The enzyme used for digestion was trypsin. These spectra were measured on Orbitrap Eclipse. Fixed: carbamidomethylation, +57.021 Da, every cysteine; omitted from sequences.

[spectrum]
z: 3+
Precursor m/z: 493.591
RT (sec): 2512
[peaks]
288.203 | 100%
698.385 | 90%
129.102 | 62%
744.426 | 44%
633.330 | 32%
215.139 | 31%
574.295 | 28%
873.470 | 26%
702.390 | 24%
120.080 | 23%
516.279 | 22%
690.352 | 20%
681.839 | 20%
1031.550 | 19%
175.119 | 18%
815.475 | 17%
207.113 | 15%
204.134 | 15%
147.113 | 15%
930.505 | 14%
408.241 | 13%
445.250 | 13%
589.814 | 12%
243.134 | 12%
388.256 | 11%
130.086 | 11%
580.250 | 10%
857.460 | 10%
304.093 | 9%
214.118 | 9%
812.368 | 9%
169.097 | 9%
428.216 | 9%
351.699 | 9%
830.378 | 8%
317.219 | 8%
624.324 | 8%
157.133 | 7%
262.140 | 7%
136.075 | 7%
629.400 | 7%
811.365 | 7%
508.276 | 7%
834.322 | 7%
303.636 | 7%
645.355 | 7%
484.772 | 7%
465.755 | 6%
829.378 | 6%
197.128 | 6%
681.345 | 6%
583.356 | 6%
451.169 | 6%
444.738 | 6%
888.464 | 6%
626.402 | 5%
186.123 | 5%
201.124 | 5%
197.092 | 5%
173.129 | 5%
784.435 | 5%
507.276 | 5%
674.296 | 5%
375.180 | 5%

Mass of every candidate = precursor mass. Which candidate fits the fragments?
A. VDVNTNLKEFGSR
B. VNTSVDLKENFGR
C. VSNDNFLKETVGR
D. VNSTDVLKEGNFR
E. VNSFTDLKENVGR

E; VNSFTDLKENVGR.

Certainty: high
Peaks accounted for:
immonium F 120.08
y(1) 175.12
a(2) 186.12
b(2)-NH3 197.09
b(2) 214.12
y(6)++ 351.70
y(7)++ 408.24
y(4) 445.25
y(8)++ 465.76
y(9)-H2O++ 507.28
y(9)++ 516.28
y(5) 574.30
y(10)++ 589.81
b(11)++ 624.32
y(11)++ 633.33
y(12)-H2O++ 681.35
y(12)-NH3++ 681.84
y(12)++ 690.35
y(6) 702.39
y(7) 815.48
y(8) 930.51
y(9) 1031.55